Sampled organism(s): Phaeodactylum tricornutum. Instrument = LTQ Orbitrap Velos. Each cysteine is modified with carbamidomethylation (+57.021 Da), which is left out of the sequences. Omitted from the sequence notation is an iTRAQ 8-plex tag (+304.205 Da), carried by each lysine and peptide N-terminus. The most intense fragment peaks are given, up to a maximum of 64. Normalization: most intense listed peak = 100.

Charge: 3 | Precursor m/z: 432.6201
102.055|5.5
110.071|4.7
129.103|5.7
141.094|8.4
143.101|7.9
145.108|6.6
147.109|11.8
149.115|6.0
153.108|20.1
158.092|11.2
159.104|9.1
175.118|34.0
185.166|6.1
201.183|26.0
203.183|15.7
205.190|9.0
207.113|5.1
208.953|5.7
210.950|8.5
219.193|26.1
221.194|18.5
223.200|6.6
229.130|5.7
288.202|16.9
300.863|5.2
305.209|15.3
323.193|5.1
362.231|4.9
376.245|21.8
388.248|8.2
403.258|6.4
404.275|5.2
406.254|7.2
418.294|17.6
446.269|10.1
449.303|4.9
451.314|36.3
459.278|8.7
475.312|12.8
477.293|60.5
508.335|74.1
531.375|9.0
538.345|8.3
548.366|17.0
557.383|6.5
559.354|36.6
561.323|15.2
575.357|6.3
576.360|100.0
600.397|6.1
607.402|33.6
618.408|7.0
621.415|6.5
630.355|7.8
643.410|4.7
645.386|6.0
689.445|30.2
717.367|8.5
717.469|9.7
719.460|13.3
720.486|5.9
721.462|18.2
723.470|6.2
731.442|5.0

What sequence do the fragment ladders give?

The precursor ion at m/z 432.6201 carries charge 3+, so its neutral mass is 1294.838 Da.

y-ion ladder, read starting at the C-terminus, from H2O plus a proton (19.018):
y1 451.314: +432.296 = K(+304.21)
y2 508.335: +57.021 = G
y3 607.402: +99.067 = V
y4 720.486: +113.084 = L/I
MH+ minus the last y ion: 575.36 = a gap that this step does not resolve

b ions read from the N-terminal end; the starting point is a proton (1.007):
b1 406.254: +405.247 = T with the terminal +304.21
b2 477.293: +71.039 = A
b3 576.360: +99.067 = V
b4 689.445: +113.085 = L/I
Subtracting water and the last b ion from MH+: 588.39 = a gap (could be K(+304.21) + R, in either order)

The spectrum is assigned to TAVIVGK, calculated mass 1294.843 Da. The masses do not tell L from I, so that choice is not read from the ladders.

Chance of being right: 0.99
What each peak is: {"b3": 576.360, "y2": 508.335, "b2": 477.293, "y1": 451.314, "y3": 607.402, "b4": 689.445, "a3": 548.366, "tag ion": 305.209, "b2-H2O": 459.278, "b1": 406.254, "y4": 720.486, "a2": 449.303}